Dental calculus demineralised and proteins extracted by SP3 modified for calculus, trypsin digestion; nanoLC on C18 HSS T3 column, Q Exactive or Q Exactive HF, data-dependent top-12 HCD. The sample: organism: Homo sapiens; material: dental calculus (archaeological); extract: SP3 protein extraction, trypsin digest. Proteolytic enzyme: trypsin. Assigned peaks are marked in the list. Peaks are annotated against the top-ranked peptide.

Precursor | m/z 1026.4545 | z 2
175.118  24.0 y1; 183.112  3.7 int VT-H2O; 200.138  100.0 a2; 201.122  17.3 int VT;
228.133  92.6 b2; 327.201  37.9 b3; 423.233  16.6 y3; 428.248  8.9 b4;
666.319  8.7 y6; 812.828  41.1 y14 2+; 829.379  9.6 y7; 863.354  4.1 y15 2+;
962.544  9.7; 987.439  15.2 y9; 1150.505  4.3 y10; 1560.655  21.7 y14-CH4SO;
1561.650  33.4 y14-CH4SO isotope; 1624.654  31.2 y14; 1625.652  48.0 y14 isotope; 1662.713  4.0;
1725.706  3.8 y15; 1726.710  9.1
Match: NIVTPDDM(ox)YSAYGADTFR (very strong, 99%)
Modified residues: oxidation on M8 | Chemical formula: C89H130N22O32S | Calculated mass: 2050.8942 Da | Precursor error: +0.1 ppm | Bonds covered: 9 of 17 | Observed mass: 2050.894 Da | Order taken from the database: N1-I2, P5-M8, S10-A11, G13-D15, T16-F17